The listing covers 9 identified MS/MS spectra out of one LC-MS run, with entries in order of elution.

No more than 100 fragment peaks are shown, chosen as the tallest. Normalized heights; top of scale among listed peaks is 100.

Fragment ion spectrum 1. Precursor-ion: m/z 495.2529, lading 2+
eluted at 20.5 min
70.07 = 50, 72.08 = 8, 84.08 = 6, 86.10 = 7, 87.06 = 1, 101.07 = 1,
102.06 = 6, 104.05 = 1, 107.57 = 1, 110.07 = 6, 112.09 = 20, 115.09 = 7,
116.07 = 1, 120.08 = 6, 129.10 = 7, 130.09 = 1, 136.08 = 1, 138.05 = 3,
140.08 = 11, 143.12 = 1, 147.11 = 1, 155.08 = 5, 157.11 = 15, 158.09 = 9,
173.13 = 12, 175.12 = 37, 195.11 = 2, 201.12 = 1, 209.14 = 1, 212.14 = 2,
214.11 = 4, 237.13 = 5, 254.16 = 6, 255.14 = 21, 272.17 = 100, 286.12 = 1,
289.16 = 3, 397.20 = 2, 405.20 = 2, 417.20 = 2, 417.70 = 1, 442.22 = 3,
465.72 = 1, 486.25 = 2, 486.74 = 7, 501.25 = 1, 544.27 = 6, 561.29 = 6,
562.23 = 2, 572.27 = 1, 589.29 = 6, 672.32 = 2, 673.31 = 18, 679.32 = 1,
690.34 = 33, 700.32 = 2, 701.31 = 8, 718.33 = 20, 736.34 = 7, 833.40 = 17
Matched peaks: 175.12 = y1, 272.17 = y2, 679.32 = y5, 736.34 = y6, 833.40 = y7, 417.20 = y7++, 254.16 = b2, 442.22 = b4, 589.29 = b5, 718.33 = b6, 157.11 = y1-H2O, 158.09 = y1-NH3, 255.14 = y2-NH3, 237.13 = b2-NH3, 572.27 = b5-NH3, 700.32 = b6-H2O, 701.31 = b6-NH3, 561.29 = a5, 690.34 = a6, 486.25 = prec-H2O++, 486.74 = prec-NH3++, 155.08 = int. PG, 286.12 = int. PGM, 562.23 = int. PGMFE, 70.07 = Imm-P, 102.06 = Imm-E, 104.05 = Imm-M, 112.09 = Imm-R-NH3, 120.08 = Imm-F
Putative IDs:
* RPGMFEPR | secure
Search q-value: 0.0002
Neutral mass: 988.491 Da

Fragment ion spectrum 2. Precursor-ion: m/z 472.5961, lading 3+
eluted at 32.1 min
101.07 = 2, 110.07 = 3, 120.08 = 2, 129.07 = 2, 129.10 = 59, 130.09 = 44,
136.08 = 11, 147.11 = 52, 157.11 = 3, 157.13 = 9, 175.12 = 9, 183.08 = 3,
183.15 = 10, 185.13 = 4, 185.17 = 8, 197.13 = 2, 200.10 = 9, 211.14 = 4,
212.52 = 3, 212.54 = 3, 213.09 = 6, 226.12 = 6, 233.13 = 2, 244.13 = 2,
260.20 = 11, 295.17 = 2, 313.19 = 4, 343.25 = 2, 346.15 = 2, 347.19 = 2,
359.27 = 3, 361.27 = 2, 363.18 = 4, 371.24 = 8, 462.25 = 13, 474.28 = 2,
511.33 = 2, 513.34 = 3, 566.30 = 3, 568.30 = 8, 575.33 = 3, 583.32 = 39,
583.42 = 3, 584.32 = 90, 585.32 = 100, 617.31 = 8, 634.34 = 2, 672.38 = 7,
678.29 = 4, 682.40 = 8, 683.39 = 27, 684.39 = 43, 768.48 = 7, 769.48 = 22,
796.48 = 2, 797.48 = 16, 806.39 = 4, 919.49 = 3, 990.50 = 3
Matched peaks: 147.11 = y1, 347.19 = y3, 678.29 = y6, 806.39 = y7, 990.50 = y9, 185.13 = b2, 313.19 = b3, 129.10 = y1-H2O, 130.09 = y1-NH3, 295.17 = b3-H2O, 157.13 = a2, 101.07 = Imm-Q
Putative IDs:
* LAQLALKDTDAEK | secure
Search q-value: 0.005
From protein: Large ribosomal subunit protein uL10 (rplJ, A0A1I7NCZ9)
Neutral mass: 1414.766 Da

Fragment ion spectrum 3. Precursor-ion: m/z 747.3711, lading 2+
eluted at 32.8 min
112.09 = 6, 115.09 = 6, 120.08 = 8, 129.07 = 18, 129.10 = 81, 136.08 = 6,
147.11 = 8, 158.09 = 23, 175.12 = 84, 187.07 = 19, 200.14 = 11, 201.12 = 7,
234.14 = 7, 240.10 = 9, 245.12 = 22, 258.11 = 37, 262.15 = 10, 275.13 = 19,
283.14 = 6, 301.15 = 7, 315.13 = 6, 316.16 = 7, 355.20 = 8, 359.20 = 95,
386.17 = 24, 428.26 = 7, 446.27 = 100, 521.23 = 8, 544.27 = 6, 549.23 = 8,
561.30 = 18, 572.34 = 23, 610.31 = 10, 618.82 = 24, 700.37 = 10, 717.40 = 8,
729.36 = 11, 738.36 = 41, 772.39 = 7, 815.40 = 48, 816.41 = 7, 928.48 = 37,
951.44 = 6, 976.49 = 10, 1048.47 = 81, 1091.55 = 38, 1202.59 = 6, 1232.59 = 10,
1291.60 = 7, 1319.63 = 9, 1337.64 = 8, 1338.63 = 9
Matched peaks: 175.12 = y1, 262.15 = y2, 446.27 = y4, 561.30 = y5, 717.40 = y6, 359.20 = y6++, 618.82 = y10++, 129.07 = b2, 258.11 = b3, 386.17 = b4, 549.23 = b5, 1048.47 = b9, 1232.59 = b11, 1319.63 = b12, 158.09 = y1-NH3, 245.12 = y2-NH3, 316.16 = y3-NH3, 428.26 = y4-H2O, 544.27 = y5-NH3, 700.37 = y6-NH3, 815.40 = y7-NH3, 928.48 = y8-NH3, 1091.55 = y9-NH3, 610.31 = y10-NH3++, 240.10 = b3-H2O, 521.23 = a5, 738.36 = prec-H2O++, 187.07 = int. GE, 315.13 = int. GEQ, 112.09 = Imm-R-NH3, 136.08 = Imm-Y
Putative IDs:
* AGEQYIDRDLASR | secure
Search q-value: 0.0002
From protein: DNA-binding response regulator, NarL/FixJ family, contains REC and HTH domains (SAMN04488557_1670, A0A1I7NDJ8)
Neutral mass: 1492.728 Da

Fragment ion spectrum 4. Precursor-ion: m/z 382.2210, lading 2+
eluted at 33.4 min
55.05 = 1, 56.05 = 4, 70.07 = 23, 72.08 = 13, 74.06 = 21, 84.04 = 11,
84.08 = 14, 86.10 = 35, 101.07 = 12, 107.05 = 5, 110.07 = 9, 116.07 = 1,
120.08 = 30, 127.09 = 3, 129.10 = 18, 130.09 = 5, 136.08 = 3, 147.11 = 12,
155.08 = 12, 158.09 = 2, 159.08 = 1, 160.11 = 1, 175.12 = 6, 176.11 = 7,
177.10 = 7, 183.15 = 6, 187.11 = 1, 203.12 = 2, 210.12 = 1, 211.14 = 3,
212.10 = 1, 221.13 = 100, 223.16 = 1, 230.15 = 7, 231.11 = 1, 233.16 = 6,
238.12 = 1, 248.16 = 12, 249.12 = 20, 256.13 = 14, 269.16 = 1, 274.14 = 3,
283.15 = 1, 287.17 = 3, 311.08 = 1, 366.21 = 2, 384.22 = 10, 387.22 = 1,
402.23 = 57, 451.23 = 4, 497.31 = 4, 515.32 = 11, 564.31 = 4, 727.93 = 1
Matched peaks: 147.11 = y1, 248.16 = y2, 402.23 = y4, 515.32 = y5, 249.12 = b2, 129.10 = y1-H2O, 130.09 = y1-NH3, 230.15 = y2-H2O, 287.17 = y3-H2O, 384.22 = y4-H2O, 497.31 = y5-H2O, 231.11 = b2-H2O, 74.06 = a1, 221.13 = a2, 127.09 = int. PG-CO, 155.08 = int. PG, 159.08 = int. GT, 183.15 = int. IP-CO, 211.14 = int. IP, 238.12 = int. PGT-H2O, 256.13 = int. PGT, 70.07 = Imm-P, 84.08 = Imm-K-NH3, 86.10 = Imm-L/I, 120.08 = Imm-F
Putative IDs:
* TFIPGTK | probable
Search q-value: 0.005
From protein: Cytochrome c (SAMN04488557_0468, A0A1I7MVK1)
Neutral mass: 762.427 Da

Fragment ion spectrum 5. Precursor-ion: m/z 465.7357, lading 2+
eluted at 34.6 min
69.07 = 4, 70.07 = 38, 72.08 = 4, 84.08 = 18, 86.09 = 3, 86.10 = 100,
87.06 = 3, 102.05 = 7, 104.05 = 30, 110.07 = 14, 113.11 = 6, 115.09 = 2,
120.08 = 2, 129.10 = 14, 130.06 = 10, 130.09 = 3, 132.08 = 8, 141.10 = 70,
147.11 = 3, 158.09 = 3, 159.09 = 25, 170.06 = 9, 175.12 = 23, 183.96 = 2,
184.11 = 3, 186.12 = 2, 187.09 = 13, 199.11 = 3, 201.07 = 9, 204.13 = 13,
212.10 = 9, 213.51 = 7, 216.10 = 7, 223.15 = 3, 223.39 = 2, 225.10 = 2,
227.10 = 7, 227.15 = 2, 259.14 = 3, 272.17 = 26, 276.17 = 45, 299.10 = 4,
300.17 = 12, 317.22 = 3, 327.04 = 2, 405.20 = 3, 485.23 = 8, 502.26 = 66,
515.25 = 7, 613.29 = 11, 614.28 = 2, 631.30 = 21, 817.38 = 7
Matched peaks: 175.12 = y1, 276.17 = y2, 405.20 = y3, 502.26 = y4, 631.30 = y5, 817.38 = y6, 300.17 = b2, 158.09 = y1-NH3, 259.14 = y2-NH3, 485.23 = y4-NH3, 613.29 = y5-H2O, 272.17 = a2, 199.11 = int. EP-CO, 227.10 = int. EP, 70.07 = Imm-P, 86.10 = Imm-L/I, 102.05 = Imm-E, 159.09 = Imm-W
Putative IDs:
* IWEPETR | secure
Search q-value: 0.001
From protein: Adenylosuccinate lyase (SAMN04488557_1209, A0A1I7N3M6)
Neutral mass: 929.457 Da

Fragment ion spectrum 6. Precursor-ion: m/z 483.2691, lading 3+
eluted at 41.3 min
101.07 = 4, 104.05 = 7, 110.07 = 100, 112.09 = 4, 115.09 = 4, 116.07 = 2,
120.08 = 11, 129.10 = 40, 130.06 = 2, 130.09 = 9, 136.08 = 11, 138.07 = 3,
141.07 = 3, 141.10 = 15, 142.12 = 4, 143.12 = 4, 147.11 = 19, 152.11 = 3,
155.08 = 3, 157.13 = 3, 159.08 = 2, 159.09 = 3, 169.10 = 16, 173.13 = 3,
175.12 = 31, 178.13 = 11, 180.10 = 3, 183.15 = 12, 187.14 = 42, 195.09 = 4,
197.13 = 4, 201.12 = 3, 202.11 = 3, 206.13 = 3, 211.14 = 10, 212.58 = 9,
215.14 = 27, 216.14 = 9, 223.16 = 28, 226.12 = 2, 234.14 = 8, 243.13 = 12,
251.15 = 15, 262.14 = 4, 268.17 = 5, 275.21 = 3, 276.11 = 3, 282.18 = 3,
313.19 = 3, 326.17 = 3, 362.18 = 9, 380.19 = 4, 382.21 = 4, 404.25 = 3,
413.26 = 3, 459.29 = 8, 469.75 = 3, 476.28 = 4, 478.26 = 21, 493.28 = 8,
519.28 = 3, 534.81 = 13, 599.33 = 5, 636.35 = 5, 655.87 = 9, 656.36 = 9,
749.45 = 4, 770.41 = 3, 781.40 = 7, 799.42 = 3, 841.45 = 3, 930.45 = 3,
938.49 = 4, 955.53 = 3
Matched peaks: 175.12 = y1, 955.53 = y8, 478.26 = y8++, 534.81 = y9++, 599.33 = y10++, 655.87 = y11++, 251.15 = b2, 380.19 = b3, 493.28 = b4, 413.26 = y3-NH3, 656.36 = y5-NH3, 770.41 = y6-NH3, 841.45 = y7-NH3, 938.49 = y8-NH3, 469.75 = y8-NH3++, 362.18 = b3-H2O, 223.16 = a2, 141.10 = int. PA-CO, 169.10 = int. PA, 183.15 = int. LP-CO, 211.14 = int. LP, 215.14 = int. LE-CO, 243.13 = int. LE, 282.18 = int. LPA, 110.07 = Imm-H, 112.09 = Imm-R-NH3, 159.09 = Imm-W
Putative IDs:
* HLELPANGWVRR | probable
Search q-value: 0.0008
Neutral mass: 1446.785 Da

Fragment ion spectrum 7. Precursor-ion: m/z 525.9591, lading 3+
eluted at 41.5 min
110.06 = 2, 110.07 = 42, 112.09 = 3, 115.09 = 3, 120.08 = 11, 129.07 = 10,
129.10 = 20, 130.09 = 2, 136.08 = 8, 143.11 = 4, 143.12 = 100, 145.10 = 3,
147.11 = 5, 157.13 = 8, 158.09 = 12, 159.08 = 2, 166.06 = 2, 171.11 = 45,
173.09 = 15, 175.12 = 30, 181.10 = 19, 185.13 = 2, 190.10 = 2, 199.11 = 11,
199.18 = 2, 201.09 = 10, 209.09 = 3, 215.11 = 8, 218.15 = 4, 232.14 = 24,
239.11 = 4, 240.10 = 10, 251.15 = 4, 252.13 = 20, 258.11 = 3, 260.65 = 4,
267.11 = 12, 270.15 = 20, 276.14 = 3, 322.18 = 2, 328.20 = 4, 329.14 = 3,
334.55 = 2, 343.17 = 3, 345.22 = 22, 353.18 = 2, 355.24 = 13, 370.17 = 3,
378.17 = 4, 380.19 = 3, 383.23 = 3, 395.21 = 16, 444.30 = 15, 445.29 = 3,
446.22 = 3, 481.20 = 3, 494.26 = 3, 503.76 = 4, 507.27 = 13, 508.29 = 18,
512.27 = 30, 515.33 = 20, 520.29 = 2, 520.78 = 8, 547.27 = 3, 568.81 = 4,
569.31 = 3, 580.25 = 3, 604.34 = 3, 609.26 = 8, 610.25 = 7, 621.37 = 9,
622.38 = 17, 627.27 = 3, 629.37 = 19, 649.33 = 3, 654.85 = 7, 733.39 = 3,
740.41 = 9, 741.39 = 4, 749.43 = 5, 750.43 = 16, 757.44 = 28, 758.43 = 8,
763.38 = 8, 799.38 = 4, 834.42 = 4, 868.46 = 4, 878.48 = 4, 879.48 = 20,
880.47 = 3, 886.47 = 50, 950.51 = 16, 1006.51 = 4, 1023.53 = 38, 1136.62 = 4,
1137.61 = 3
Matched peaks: 175.12 = y1, 232.14 = y2, 345.22 = y3, 444.30 = y4, 515.33 = y5, 629.37 = y6, 757.44 = y7, 886.47 = y8, 1023.53 = y9, 512.27 = y9++, 1136.62 = y10, 568.81 = y10++, 604.34 = y11++, 654.85 = y12++, 171.11 = b2, 158.09 = y1-NH3, 215.11 = y2-NH3, 328.20 = y3-NH3, 740.41 = y7-NH3, 868.46 = y8-H2O, 1006.51 = y9-NH3, 503.76 = y9-NH3++, 143.12 = a2, 145.10 = int. TA-CO, 157.13 = int. AI-CO, 173.09 = int. TA, 181.10 = int. PT-H2O, 185.13 = int. AI, 199.11 = int. PT, 239.11 = int. HE-CO, 240.10 = int. EQ-H2O, 251.15 = int. IH, 252.13 = int. PTA-H2O, 258.11 = int. EQ, 267.11 = int. HE, 270.15 = int. PTA, 380.19 = int. IHE, 383.23 = int. IPTA, 520.29 = int. PTAIH, 649.33 = int. PTAIHE, 110.07 = Imm-H, 112.09 = Imm-R-NH3
Putative IDs:
* GIPTAIHEQNAVLGR | secure
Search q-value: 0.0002
Neutral mass: 1574.855 Da
Likely also present: VAEQIIYGR (2+, m/z 524.79): 395.21 = y3, 508.29 = y4, 621.37 = y5, 749.43 = y6, 878.48 = y7

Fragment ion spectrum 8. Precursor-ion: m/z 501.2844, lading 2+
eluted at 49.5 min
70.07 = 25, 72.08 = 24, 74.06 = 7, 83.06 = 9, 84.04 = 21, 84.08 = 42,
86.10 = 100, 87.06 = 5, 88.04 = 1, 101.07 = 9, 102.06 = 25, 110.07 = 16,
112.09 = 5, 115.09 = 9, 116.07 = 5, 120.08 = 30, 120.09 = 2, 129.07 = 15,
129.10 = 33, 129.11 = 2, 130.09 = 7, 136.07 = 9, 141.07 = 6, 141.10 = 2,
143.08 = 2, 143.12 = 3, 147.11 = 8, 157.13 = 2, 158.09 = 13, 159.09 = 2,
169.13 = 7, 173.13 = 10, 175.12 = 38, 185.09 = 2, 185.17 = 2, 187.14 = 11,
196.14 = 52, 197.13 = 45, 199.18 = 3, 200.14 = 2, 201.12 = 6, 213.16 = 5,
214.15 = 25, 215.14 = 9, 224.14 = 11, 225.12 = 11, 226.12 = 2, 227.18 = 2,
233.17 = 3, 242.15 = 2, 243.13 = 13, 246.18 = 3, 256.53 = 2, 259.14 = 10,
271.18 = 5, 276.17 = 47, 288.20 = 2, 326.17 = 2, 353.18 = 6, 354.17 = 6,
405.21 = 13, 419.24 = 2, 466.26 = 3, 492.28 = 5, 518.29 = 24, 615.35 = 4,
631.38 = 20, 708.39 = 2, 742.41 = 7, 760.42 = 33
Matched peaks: 175.12 = y1, 276.17 = y2, 405.21 = y3, 518.29 = y4, 631.38 = y5, 760.42 = y6, 242.15 = b2, 158.09 = y1-NH3, 259.14 = y2-NH3, 742.41 = y6-H2O, 224.14 = b2-H2O, 225.12 = b2-NH3, 353.18 = b3-H2O, 354.17 = b3-NH3, 466.26 = b4-H2O, 708.39 = b6-H2O, 101.07 = a1, 214.15 = a2, 492.28 = prec-H2O++, 199.18 = int. LL-CO, 215.14 = int. IE-CO, 227.18 = int. LL, 243.13 = int. IE, 74.06 = Imm-T, 84.04 = Imm-E-H2O, 86.10 = Imm-L/I, 102.06 = Imm-E, 112.09 = Imm-R-NH3, 129.11 = Imm-R
Putative IDs:
* QIELLETR | secure
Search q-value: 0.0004
From protein: histidine kinase (SAMN04488557_0402, A0A1I7MV43)
Neutral mass: 1000.554 Da

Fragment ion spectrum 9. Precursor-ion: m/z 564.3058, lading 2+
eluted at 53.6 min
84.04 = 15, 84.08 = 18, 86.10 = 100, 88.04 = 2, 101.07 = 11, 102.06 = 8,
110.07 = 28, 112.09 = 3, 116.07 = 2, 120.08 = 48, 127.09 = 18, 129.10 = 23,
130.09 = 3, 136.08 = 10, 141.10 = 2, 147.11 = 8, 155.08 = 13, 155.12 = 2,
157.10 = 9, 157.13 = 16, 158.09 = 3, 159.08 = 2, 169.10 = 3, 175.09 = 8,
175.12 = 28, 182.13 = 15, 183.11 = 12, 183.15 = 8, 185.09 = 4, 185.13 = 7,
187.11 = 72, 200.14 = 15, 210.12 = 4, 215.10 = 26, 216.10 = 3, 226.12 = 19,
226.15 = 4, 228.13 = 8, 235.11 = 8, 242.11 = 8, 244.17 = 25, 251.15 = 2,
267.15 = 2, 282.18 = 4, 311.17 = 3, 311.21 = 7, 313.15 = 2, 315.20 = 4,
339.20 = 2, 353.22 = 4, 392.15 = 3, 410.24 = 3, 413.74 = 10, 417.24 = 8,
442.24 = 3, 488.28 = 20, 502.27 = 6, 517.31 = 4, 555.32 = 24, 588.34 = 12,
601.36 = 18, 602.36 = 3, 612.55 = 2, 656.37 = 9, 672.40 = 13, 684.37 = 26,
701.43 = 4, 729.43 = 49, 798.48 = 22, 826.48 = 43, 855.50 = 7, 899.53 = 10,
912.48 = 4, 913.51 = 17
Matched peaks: 175.12 = y1, 417.24 = y3, 488.28 = y4, 601.36 = y5, 672.40 = y6, 729.43 = y7, 826.48 = y8, 413.74 = y8++, 913.51 = y9, 215.10 = b2, 158.09 = y1-NH3, 88.04 = a1, 187.11 = a2, 127.09 = int. PG-CO, 155.08 = int. PG, 157.10 = int. SP-CO, 157.13 = int. AL-CO, 185.09 = int. SP, 185.13 = int. AL, 226.12 = int. PGA, 242.11 = int. SPG, 313.15 = int. SPGA, 339.20 = int. PGAL, 410.24 = int. PGALA, 84.04 = Imm-E-H2O, 86.10 = Imm-L/I, 102.06 = Imm-E, 112.09 = Imm-R-NH3
Putative IDs:
* DVSPGALAIER | secure
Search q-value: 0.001
From protein: Bifunctional protein GlmU (glmU, A0A1I7NV43)
Neutral mass: 1126.597 Da

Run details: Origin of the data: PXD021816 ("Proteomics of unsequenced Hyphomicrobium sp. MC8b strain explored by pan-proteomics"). Taxon: Hyphomicrobium sp. MC8b. Experimental condition: strain: MC8b; material: cells; medium: mineral minimal medium; time: exponential phase; genome: PRJEB40967. Protease for the digest: trypsin. For these measurements the instrument was Q Exactive HF.